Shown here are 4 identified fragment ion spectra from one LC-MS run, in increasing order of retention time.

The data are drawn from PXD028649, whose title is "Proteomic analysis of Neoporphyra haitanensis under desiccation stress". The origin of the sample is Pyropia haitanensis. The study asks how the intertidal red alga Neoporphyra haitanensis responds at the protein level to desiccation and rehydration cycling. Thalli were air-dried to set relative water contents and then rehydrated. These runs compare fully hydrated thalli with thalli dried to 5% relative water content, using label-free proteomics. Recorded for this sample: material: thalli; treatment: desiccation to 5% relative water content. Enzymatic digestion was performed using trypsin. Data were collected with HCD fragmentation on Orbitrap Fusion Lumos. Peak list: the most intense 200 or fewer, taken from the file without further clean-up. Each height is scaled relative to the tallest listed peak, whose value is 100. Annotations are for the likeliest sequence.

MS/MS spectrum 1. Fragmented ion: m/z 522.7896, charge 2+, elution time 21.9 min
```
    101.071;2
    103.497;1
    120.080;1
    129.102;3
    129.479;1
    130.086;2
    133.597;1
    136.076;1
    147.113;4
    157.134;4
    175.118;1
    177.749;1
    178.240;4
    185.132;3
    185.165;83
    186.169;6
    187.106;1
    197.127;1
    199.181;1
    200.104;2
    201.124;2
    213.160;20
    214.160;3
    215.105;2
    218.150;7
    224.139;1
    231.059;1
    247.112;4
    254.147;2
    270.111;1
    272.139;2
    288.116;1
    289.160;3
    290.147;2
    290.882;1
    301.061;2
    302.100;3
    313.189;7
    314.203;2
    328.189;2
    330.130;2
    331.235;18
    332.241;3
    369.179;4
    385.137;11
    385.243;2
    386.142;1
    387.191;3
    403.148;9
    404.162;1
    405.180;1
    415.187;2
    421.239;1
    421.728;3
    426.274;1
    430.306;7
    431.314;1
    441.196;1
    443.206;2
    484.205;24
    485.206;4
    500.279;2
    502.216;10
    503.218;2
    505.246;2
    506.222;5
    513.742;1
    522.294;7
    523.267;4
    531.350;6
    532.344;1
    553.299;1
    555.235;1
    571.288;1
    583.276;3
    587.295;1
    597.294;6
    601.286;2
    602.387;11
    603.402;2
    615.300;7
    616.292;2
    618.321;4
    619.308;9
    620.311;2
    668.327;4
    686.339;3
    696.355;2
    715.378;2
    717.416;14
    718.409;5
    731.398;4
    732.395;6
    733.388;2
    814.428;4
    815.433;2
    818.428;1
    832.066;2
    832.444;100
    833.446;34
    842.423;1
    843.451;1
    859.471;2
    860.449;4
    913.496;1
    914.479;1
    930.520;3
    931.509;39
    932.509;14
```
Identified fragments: y1 175.118, y2 290.147, y3 405.180, y4 506.222, y5 619.308, y6 732.395, y7 860.449, b2 185.132, b3 313.189, b4 426.274, y2-18 272.139, y6-17 715.378, y7-18(2+) 421.728, a2 157.134, imm Q 101.071, y5+i 620.311
Peptide: IAQILTDN(+0.98)R
Match confidence: 0.85
Next best: n/a

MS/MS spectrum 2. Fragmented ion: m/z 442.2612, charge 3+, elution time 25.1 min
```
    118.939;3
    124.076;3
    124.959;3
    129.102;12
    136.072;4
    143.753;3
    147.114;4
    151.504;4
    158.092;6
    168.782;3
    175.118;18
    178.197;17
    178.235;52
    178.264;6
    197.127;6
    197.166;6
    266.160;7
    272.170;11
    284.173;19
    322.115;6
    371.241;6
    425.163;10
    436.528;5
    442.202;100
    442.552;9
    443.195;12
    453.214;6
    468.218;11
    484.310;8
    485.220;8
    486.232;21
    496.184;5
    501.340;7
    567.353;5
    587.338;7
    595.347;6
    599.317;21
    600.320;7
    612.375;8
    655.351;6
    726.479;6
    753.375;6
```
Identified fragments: y1 147.114, y2 284.173, y4 486.232, y5 599.317, b4 484.310, b5 612.375, y1-18 129.102, y2-18 266.160, y4-18 468.218, b5-17 595.347, internal LSDH 453.214, y5+i 600.320
Peptide: KIIEQLLSDHK as its M+1 isotope
Match confidence: 0.99
Next best: n/a

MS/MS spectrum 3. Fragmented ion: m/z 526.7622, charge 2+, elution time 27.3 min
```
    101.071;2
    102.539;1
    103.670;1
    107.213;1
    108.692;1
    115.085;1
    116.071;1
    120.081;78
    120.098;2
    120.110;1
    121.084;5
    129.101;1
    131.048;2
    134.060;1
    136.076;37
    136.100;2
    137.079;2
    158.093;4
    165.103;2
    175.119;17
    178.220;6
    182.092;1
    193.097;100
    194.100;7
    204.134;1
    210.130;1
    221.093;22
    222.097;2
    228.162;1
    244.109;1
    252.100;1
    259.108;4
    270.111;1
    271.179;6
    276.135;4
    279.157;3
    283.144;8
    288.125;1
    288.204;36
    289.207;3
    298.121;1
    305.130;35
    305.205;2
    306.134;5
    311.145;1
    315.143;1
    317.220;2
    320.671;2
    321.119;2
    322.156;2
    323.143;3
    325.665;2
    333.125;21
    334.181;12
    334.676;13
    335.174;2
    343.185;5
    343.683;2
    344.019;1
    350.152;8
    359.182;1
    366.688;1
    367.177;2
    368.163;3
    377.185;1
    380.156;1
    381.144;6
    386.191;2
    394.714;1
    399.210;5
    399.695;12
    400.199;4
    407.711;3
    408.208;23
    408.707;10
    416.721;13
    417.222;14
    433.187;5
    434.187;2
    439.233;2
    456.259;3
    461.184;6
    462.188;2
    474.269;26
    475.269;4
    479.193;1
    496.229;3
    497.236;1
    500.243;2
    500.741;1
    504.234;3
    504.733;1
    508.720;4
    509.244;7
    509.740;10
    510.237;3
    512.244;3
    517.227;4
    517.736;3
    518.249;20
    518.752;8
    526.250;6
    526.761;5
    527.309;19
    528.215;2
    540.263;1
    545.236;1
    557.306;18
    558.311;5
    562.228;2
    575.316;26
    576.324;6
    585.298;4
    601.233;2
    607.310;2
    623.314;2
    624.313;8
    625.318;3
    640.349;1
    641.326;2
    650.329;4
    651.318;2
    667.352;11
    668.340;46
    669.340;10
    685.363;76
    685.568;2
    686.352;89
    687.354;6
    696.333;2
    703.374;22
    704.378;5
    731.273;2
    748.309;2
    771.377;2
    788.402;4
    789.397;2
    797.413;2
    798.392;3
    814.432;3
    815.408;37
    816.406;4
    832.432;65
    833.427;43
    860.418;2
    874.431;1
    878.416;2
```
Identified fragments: y1 175.119, y2 288.204, y4 474.269, y5 557.306, y5(2+) 279.157, y6 685.363, y6(2+) 343.185, y7 832.432, y7(2+) 416.721, b2 221.093, b3 368.163, b8 878.416, y1-17 158.093, y2-17 271.179, y4-18 456.259, y6-18 667.352, y6-17 668.340, y6-18(2+) 334.181, y6-17(2+) 334.676, y7-18 814.432, y7-17 815.408, y7-18(2+) 407.711, y7-17(2+) 408.208, b3-18 350.152, b4-17 479.193, b5-17 562.228, a2 193.097, p-17(2+) 518.249, p(2+) 526.761, internal T(-18.01)GE-18 252.100, internal T(-18.01)GE 270.111, internal FQ 276.135, imm Q 101.071, imm F 120.081, imm Y 136.076, imm F+i 121.084, imm Y+i 137.079, a2+i 194.100, b2+i 222.097, y2+i 289.207, y7-17(2+)+i 408.707, y4+i 475.269, p-17(2+)+i 518.752, y5+i 558.311, y6-17+i 669.340, y7-17+i 816.406
Peptide: GYFQT(-18.01)GELR
Match confidence: 0.85
Next best: n/a

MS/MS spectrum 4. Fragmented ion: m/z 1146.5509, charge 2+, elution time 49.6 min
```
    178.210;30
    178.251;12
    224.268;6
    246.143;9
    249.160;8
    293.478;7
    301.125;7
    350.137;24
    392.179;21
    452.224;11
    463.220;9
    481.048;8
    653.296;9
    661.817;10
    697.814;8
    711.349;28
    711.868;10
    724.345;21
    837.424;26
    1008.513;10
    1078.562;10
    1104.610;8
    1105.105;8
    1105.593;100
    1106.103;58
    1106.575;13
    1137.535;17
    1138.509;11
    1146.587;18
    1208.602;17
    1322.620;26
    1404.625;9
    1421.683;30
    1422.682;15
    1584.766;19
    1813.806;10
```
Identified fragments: y2 246.143, b5 452.224, b8 724.345, b9 837.424, b11 1008.513, b12 1137.535, b14 1322.620, b14(2+) 661.817, b15 1421.683, b15(2+) 711.349, b16 1584.766, y4-17 463.220, b14-17(2+) 653.296, internal DYA 350.137, b15+i 1422.682
Peptide: GSHGLSGQIGNEANVYLDYAIN
Match confidence: 0.90
Next best: n/a